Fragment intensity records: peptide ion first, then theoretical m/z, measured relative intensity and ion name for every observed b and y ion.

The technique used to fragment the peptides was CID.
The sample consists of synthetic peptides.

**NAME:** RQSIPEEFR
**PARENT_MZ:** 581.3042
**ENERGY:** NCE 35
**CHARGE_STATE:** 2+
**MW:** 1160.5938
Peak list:
243.145 0.17 "b4²⁺"
290.640 0.03 "y4²⁺"
291.672 0.09 "b5²⁺"
322.187 100.00 "y2"
339.166 1.07 "y5²⁺"
356.193 3.75 "b6²⁺"
372.199 3.76 "b3"
395.708 0.04 "y6²⁺"
439.224 1.18 "y7²⁺"
451.230 25.76 "y3"
485.283 21.45 "b4"
503.254 2.23 "y8²⁺"
580.273 0.04 "y4"
582.336 0.65 "b5"
677.325 15.32 "y5"
711.378 38.18 "b6"
790.409 4.39 "y6"
840.421 97.27 "b7"
877.441 11.66 "y7"
987.489 15.14 "b8"
1005.500 18.68 "y8"
//

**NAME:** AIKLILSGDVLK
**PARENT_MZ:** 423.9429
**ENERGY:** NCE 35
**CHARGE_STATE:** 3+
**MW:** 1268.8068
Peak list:
147.113 4.04 "y1"
157.115 19.80 "b3²⁺"
180.136 0.30 "y3²⁺"
185.128 15.00 "b2"
213.657 0.46 "b4²⁺"
260.197 5.43 "y2"
266.160 2.64 "y5²⁺"
270.199 4.14 "b5²⁺"
309.676 69.04 "y6²⁺"
313.223 54.00 "b3"
326.741 62.40 "b6²⁺"
359.265 9.94 "y3"
366.219 33.23 "y7²⁺"
370.257 24.49 "b7²⁺"
398.768 3.46 "b8²⁺"
426.307 2.23 "b4"
456.282 3.51 "b9²⁺"
474.292 8.91 "y4"
479.303 1.59 "y9²⁺"
505.816 2.21 "b10²⁺"
531.314 38.50 "y5"
539.392 65.23 "b5"
543.350 56.69 "y10²⁺"
562.358 3.45 "b11²⁺"
599.892 3.57 "y11²⁺"
618.346 100.00 "y6"
652.476 29.05 "b6"
731.430 5.01 "y7"
739.508 0.86 "b7"
796.529 0.15 "b8"
844.514 0.06 "y8"
911.556 0.23 "b9"
957.598 0.16 "y9"
1010.624 0.48 "b10"
//

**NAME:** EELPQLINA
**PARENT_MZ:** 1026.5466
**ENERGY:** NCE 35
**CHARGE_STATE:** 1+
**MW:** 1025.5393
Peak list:
317.182 0.04 "y3"
372.177 0.70 "b3"
430.266 0.86 "y4"
469.229 0.35 "b4"
558.325 0.60 "y5"
597.288 2.65 "b5"
655.377 53.81 "y6"
710.372 25.93 "b6"
768.461 12.63 "y7"
823.456 100.00 "b7"
897.504 0.15 "y8"
937.499 19.63 "b8"
//

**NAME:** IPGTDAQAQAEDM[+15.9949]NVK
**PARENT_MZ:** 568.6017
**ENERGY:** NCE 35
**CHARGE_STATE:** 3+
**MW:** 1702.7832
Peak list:
211.144 1.54 "b2"
246.181 2.88 "y2"
254.133 4.18 "y4²⁺"
268.166 1.76 "b3"
311.647 3.11 "y5²⁺"
360.224 9.22 "y3"
369.213 16.47 "b4"
376.168 17.13 "y6²⁺"
411.687 41.36 "y7²⁺"
475.716 35.79 "y8²⁺"
484.240 8.33 "b5"
507.260 10.99 "y4"
511.235 29.61 "y9²⁺"
575.264 1.45 "y10²⁺"
610.782 7.25 "y11²⁺"
622.286 57.81 "y5"
668.296 3.49 "y12²⁺"
683.336 19.96 "b7"
747.330 2.27 "y14²⁺"
751.329 100.00 "y6"
754.373 7.61 "b8"
822.366 90.58 "y7"
882.432 10.54 "b9"
950.425 15.53 "y8"
953.469 4.23 "b10"
1021.462 2.73 "y9"
1082.511 0.18 "b11"
1197.538 0.52 "b12"
//

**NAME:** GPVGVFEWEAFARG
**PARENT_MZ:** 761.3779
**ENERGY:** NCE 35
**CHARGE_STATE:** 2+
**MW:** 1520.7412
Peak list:
232.140 1.77 "y2"
254.150 3.62 "b3"
303.178 6.20 "y3"
311.171 2.77 "b4"
410.240 20.21 "b5"
418.706 0.29 "y7²⁺"
450.246 19.20 "y4"
483.227 0.20 "y8²⁺"
521.283 24.73 "y5"
557.308 12.13 "b6"
634.807 0.93 "y11²⁺"
650.326 21.73 "y6"
684.341 2.51 "y12²⁺"
686.351 35.11 "b7"
723.862 70.56 "b13²⁺"
732.867 6.99 "y13²⁺"
836.405 36.28 "y7"
872.430 10.00 "b8"
965.448 35.25 "y8"
1001.473 11.04 "b9"
1072.510 12.30 "b10"
1112.516 100.00 "y9"
1211.584 9.54 "y10"
1219.578 8.07 "b11"
1268.606 29.93 "y11"
1290.615 5.55 "b12"
1367.674 2.72 "y12"
//

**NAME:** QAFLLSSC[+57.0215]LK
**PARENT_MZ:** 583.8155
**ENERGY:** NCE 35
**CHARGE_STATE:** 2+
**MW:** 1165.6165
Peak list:
200.103 4.21 "b2"
260.197 3.61 "y2"
347.171 9.61 "b3"
354.191 0.43 "y6²⁺"
410.733 2.11 "y7²⁺"
420.228 9.78 "y3"
460.255 6.92 "b4"
484.268 6.76 "y8²⁺"
507.260 24.55 "y4"
519.786 1.37 "y9²⁺"
573.340 8.37 "b5"
594.292 100.00 "y5"
660.372 3.59 "b6"
707.376 52.98 "y6"
747.404 1.40 "b7"
820.460 18.40 "y7"
907.434 1.16 "b8"
967.528 21.80 "y8"
1020.518 4.70 "b9"
1038.565 0.91 "y9"
//

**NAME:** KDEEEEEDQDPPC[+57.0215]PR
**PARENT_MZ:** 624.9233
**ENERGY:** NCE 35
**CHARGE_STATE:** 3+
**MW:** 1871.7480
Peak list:
175.119 0.37 "y1"
187.090 0.80 "b3²⁺"
244.129 6.13 "b2"
265.131 5.55 "y4²⁺"
272.172 16.63 "y2"
313.658 100.00 "y5²⁺"
316.132 1.10 "b5²⁺"
371.171 11.58 "y6²⁺"
373.172 6.27 "b3"
432.202 7.20 "y3"
435.200 5.20 "y7²⁺"
445.175 3.74 "b7²⁺"
492.714 7.37 "y8²⁺"
502.214 20.08 "b4"
502.688 20.08 "b8²⁺"
529.255 39.16 "y4"
557.235 7.35 "y9²⁺"
566.717 28.91 "b9²⁺"
626.308 0.84 "y5"
631.257 5.45 "b5"
672.757 12.65 "b11²⁺"
686.278 2.83 "y11²⁺"
741.335 24.71 "y6"
750.799 2.43 "y12²⁺"
760.300 19.87 "b6"
801.299 32.42 "b13²⁺"
815.320 3.83 "y13²⁺"
849.825 2.76 "b14²⁺"
869.393 3.96 "y7"
872.834 2.99 "y14²⁺"
889.342 21.39 "b7"
984.420 1.23 "y8"
1004.369 13.89 "b8"
1113.463 0.22 "y9"
1132.428 7.21 "b9"
1247.455 31.10 "b10"
//

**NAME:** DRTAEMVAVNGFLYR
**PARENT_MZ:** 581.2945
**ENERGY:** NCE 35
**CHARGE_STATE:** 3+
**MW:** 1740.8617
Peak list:
175.119 7.46 "y1"
187.095 3.12 "b3²⁺"
226.137 1.35 "y3²⁺"
272.135 4.71 "b2"
287.135 3.26 "b5²⁺"
299.671 1.58 "y4²⁺"
328.182 2.11 "y5²⁺"
338.182 40.84 "y2"
352.655 2.99 "b6²⁺"
373.183 2.92 "b3"
385.203 8.11 "y6²⁺"
402.189 32.50 "b7²⁺"
437.708 98.83 "b8²⁺"
444.220 3.71 "b4"
451.266 32.64 "y3"
470.256 22.19 "y8²⁺"
487.242 100.00 "b9²⁺"
519.790 10.05 "y9²⁺"
544.264 44.46 "b10²⁺"
572.774 80.08 "b11²⁺"
573.263 50.39 "b5"
585.310 0.20 "y10²⁺"
598.335 24.56 "y4"
646.309 17.60 "b12²⁺"
655.356 60.16 "y5"
685.350 3.49 "y12²⁺"
702.851 56.49 "b13²⁺"
704.303 55.13 "b6"
735.874 9.47 "y13²⁺"
769.399 62.99 "y6"
784.382 17.82 "b14²⁺"
803.372 36.77 "b7"
868.468 20.40 "y7"
874.409 47.44 "b8"
939.505 10.23 "y8"
973.477 8.26 "b9"
1038.573 0.23 "y9"
1087.520 0.26 "b10"
1144.542 0.14 "b11"
//